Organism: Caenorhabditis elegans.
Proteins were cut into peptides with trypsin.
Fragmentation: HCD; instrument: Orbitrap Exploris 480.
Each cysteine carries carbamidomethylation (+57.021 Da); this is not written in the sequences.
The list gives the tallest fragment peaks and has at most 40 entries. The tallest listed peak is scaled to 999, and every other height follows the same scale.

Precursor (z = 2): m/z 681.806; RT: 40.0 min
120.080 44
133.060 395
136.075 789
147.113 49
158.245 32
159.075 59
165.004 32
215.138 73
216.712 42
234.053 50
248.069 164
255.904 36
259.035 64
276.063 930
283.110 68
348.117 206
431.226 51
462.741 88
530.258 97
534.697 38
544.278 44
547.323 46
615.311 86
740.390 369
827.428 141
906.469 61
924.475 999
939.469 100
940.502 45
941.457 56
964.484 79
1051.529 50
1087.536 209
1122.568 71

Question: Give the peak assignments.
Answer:
immonium Y: 136.075
y1+: 147.113
a2+: 248.069
b2+: 276.063
PLGY internal: 431.226
y8++: 462.741
y4+: 530.258
y9++: 544.278
PSPLGY internal: 615.311
y6+: 740.390
y7+: 827.428
y8-H2O+: 906.469
y8+: 924.475
y9+: 1087.536

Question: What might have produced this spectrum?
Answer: {"DCYPSPLGYYK": "very strong"}

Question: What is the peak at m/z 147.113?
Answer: Ion y1+ is the peak at m/z 147.113: the last residue (K), charge 1+.

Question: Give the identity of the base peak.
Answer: m/z 924.475 corresponds to y8+, i.e. the last 8 residues (PSPLGYYK), charge 1+.

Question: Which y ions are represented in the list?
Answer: y1, y4, y6, y7, y8 and y9.

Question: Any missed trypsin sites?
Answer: Zero missed sites.